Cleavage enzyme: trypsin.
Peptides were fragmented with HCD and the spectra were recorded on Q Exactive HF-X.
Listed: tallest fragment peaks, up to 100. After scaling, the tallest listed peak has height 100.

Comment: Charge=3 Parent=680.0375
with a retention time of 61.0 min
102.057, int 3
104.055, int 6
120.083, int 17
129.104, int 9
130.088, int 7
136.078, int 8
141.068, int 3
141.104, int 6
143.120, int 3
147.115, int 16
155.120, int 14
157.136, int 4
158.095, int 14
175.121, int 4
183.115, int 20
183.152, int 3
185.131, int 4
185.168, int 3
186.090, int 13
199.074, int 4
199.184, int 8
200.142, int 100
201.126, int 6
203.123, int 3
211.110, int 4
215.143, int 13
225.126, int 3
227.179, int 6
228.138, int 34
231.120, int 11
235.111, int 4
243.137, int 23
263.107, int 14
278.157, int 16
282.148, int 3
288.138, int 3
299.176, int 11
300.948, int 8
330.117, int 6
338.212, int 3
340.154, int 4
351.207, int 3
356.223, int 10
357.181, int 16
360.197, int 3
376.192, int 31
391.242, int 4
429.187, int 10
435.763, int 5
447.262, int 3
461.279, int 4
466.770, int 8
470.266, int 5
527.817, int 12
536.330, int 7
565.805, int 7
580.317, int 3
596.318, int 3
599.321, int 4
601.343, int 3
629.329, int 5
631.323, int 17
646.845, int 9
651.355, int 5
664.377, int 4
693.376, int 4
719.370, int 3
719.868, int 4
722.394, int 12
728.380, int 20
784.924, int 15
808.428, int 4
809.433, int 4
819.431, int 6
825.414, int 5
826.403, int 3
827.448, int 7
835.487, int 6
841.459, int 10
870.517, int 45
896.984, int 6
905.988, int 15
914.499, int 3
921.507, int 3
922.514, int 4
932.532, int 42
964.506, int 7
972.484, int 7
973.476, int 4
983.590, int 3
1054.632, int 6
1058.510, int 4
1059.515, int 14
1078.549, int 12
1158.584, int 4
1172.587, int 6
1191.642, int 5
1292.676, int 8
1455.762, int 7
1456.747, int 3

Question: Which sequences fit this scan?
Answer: NIELIYTINHYTTALMK 99%

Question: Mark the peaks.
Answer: y1 (147.115), y2 (278.157), y3 (391.242), y6 (664.377), y7 (827.448), y8 (964.506), y9 (1078.549), y10 (1191.642), y10^2+ (596.318), y11 (1292.676), y11^2+ (646.845), y12 (1455.762), y12^2+ (728.380), y13^2+ (784.924), y14^2+ (841.459), y15^2+ (905.988), b2 (228.138), b3 (357.181), b4 (470.266), y1-18 (129.104), y1-17 (130.088), y7-18 (809.433), y12-18^2+ (719.370), y12-17^2+ (719.868), y15-18^2+ (896.984), b2-17 (211.110), b3-17 (340.154), a2 (200.142), int. IEL-18 (338.212), int. IEL (356.223), imm E (102.057), imm M (104.055), imm Y (136.078)

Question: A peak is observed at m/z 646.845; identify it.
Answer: m/z 646.845 is labelled y11^2+, which refers to the last 11 residues (TINHYTTALMK), charge 2+.

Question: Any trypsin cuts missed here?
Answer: None.

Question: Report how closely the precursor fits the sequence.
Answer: Since the calculated m/z is 680.0274, the error works out to +14.8 ppm.

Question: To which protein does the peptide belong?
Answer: MarR family transcriptional regulator (BTBSAS_100013, A0A1D2L726, Brochothrix thermosphacta), residues 5 to 21.